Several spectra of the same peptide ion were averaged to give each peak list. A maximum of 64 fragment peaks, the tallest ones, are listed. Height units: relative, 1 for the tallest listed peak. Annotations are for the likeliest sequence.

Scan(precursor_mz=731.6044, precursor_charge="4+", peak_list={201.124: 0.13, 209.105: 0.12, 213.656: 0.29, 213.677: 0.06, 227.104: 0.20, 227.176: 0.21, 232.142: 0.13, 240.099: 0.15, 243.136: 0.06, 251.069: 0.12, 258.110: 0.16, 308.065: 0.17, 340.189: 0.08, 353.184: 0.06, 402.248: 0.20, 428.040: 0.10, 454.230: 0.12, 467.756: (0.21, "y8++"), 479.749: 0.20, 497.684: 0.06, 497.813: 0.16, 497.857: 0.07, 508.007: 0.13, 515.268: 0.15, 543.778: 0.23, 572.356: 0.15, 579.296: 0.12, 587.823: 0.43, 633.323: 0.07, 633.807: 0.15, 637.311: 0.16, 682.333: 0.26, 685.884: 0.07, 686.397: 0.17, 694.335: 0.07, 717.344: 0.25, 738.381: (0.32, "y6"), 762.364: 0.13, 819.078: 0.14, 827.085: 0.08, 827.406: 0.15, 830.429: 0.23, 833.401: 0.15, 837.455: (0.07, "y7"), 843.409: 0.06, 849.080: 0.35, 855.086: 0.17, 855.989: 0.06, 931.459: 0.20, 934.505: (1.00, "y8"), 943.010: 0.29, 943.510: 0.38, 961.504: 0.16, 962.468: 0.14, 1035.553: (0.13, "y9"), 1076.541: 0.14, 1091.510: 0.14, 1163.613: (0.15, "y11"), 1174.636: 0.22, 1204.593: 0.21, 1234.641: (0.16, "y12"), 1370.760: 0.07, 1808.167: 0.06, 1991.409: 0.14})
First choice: RN[Deamidated]NH[Phospho]KSN[Deamidated]HHGALIQAGATPVYLEASR, 0.40; or RNN[Deamidated]H[Phospho]KSN[Deamidated]HHGALIQAGATPVYLEASR, 0.40; or RN[Deamidated]N[Deamidated]H[Phospho]KSNHHGALIQAGATPVYLEASR, 0.05
Taxon: Escherichia coli

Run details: The material is from Escherichia coli. The technique used to fragment the peptides was HCD.